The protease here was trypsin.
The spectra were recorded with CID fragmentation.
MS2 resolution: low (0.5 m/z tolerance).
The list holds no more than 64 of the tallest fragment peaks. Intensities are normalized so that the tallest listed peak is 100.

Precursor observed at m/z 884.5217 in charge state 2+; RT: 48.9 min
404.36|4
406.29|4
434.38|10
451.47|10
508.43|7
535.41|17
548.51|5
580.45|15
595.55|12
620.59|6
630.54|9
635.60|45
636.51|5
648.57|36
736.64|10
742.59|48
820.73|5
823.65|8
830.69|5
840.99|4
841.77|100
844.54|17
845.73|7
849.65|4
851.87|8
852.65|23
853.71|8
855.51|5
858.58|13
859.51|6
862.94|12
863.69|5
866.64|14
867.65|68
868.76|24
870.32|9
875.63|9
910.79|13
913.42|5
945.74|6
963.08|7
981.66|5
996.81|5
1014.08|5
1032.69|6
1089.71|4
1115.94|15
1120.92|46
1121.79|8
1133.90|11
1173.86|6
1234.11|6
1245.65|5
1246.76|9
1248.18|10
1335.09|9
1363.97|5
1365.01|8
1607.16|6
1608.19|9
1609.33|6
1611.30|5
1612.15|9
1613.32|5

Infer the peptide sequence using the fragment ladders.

The neutral mass is 1767.029 Da for the 2+ precursor at m/z 884.5217.

y ions read from the C-terminal end; the starting point is water plus a proton (19.018):
y1 451.47: +432.45 = K(+304.21)
y3 635.60: +184.13 = maybe A + L/I, or P + S; order not shown
y4 736.64: +101.04 = T
y5 823.65: +87.01 = S
y6 910.79: +87.14 = S
y8 1120.92: +210.13 = maybe L/I + P; order not shown
y9 1234.11: +113.19 = L/I
y10 1335.09: +100.98 = T
From the final y ion to the whole peptide (MH+): 432.95 = E with the terminal +304.21

Beginning at a proton (1.007), read the b ions from the N-terminus:
b1 434.38: +433.37 = E with the terminal +304.21
b2 535.41: +101.03 = T
b3 648.57: +113.16 = L/I
b5 858.58: +210.01 = maybe L/I + P; order not shown
b6 945.74: +87.16 = S
b7 1032.69: +86.95 = S
b8 1133.90: +101.21 = T
(MH+ - H2O) less the final b ion: 616.13 = a gap, not read here

From these steps alone: [TMTpro]-ETL[210.01 Da]SST[184.13 Da]K[TMTpro]. Mass does not tell L from I, so L stands for either.

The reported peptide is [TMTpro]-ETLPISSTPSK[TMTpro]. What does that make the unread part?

PI weighs 210.137, for the gap of 210.01.
PS weighs 184.085, for the gap of 184.13.
Peptide mass: 1767.028 Da (calculated).

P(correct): 0.99
Annotated peaks:
a1	406.29
b1	434.38
y1	451.47
b2	535.41
a3	620.59
b3-H2O	630.54
y3	635.60
y3 13C	636.51
b3	648.57
y4	736.64
y5	823.65
a5	830.69
b5	858.58
b5 13C	859.51
prec-H2O++	875.63
y6	910.79
b6	945.74
b7	1032.69
b8-H2O	1115.94
y8	1120.92
y8 13C	1121.79
b8	1133.90
y9	1234.11
y10	1335.09